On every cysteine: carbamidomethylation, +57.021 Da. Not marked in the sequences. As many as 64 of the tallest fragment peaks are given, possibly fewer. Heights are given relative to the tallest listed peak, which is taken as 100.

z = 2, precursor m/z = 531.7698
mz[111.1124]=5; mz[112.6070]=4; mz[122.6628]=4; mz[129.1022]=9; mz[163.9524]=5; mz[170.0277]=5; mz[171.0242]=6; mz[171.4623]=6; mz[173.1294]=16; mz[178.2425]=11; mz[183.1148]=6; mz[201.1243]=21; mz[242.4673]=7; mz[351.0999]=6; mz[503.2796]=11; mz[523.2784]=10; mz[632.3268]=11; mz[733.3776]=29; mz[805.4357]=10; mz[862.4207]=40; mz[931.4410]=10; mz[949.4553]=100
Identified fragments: 503.2796 (y4); 632.3268 (y5); 733.3776 (y6); 862.4207 (y7); 949.4553 (y8); 201.1243 (b2); 129.1022 (y1-H2O); 931.4410 (y8-H2O); 183.1148 (b2-H2O); 173.1294 (a2)
Suggested sequence: ISETEEQVK - 99%
Matched intensity: 76%; Cleavages seen: 5 of 8; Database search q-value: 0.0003; Order not shown by the fragments: E6-K9

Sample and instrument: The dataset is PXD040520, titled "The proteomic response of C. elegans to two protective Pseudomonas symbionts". Material from Caenorhabditis elegans was analysed. Recorded for this sample: material: whole body; genotype: wild type; treatment: Pseudomonas lurida MYb11; time: 12 h post L4 (young adult); medium: peptone-free medium plates. Digestion of the proteins employed trypsin. The spectra come from Orbitrap Fusion Lumos, and fragmentation was by HCD.